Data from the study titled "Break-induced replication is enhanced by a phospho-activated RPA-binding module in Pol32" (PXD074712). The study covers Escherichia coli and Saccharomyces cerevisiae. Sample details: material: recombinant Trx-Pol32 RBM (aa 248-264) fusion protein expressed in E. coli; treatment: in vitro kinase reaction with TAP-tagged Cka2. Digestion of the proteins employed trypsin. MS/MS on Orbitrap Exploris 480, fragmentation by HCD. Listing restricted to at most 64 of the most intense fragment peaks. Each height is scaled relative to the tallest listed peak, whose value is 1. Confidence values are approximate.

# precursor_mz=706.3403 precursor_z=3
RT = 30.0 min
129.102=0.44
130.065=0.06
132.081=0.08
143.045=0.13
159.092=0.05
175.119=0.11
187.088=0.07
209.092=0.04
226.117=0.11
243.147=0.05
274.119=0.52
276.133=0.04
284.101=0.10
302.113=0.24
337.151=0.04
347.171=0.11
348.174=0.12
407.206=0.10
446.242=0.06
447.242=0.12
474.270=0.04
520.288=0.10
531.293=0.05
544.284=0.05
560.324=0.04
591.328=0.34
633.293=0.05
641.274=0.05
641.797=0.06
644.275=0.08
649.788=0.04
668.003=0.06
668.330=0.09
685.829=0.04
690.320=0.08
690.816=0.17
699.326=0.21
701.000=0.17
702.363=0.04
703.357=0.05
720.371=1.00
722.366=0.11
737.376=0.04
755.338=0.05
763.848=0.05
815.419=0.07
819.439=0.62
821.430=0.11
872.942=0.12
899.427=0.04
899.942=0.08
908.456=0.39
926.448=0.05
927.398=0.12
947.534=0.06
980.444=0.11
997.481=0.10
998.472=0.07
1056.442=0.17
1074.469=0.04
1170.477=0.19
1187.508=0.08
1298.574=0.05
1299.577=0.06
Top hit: DWADRPGEENKVEAITMR, 0.99
Modifications: none; Calculated monoisotopic mass: 2116.0008 Da; Intensity explained: 67%; Bond coverage: 14 of 17; Order not fixed by the main ion series: P6-E8, T16-M17
Ion assignments: {"175.119": "y1", "407.206": "y3", "520.288": "y4", "591.328": "y5", "720.371": "y6", "819.439": "y7", "947.534": "y8", "474.270": "y8 2+", "531.293": "y9 2+", "737.376": "y13 2+", "815.419": "y14 2+", "872.942": "y15 2+", "908.456": "y16 2+", "668.003": "y17 3+", "302.113": "b2", "644.275": "b5", "927.398": "b8", "1056.442": "b9", "1170.477": "b10", "1298.574": "b11", "649.788": "b11 2+", "699.326": "b12 2+", "763.848": "b13 2+", "702.363": "y6-H2O", "899.942": "y16-NH3 2+", "284.101": "b2-H2O", "641.274": "b11-NH3 2+", "690.320": "b12-H2O 2+", "690.816": "b12-NH3 2+", "755.338": "b13-NH3 2+", "274.119": "a2", "243.147": "internal-NK", "159.092": "immonium W", "1299.577": "b11 iso1"}